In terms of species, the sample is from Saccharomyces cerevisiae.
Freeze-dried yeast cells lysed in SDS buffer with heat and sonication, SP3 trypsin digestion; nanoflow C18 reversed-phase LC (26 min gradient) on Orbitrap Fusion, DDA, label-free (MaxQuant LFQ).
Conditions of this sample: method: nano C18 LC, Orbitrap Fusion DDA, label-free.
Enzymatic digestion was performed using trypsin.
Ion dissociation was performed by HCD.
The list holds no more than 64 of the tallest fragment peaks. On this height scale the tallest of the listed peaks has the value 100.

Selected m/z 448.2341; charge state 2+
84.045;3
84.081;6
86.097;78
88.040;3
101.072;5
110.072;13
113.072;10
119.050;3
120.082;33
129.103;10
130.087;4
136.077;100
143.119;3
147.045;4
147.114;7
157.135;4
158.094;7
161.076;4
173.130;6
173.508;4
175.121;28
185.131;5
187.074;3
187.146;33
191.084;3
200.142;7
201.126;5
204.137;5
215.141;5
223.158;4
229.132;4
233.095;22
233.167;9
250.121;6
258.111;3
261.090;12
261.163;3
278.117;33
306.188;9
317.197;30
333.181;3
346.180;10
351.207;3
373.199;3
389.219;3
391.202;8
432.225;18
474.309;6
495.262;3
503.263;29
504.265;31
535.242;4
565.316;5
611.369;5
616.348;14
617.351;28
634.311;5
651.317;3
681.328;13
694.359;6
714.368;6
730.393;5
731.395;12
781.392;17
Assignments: y1 (147.114) | y2 (204.137) | y3 (351.207) | y5 (495.262) | y7 (681.328) | b2 (215.141) | y1-H2O (129.103) | y1-NH3 (130.087) | a2 (187.146) | imm. E-H2O (84.045) | imm. K-NH3 (84.081) | imm. L/I (86.097) | imm. F (120.082)
Peptide call: TLGEGSFGK
P(correct): 99%
PTMs: none
Molecular formula: C39H62N10O14
Calculated mass: 894.4447 Da
Intensity explained: 26%
Species: Saccharomyces cerevisiae
Observed mass: 894.454 Da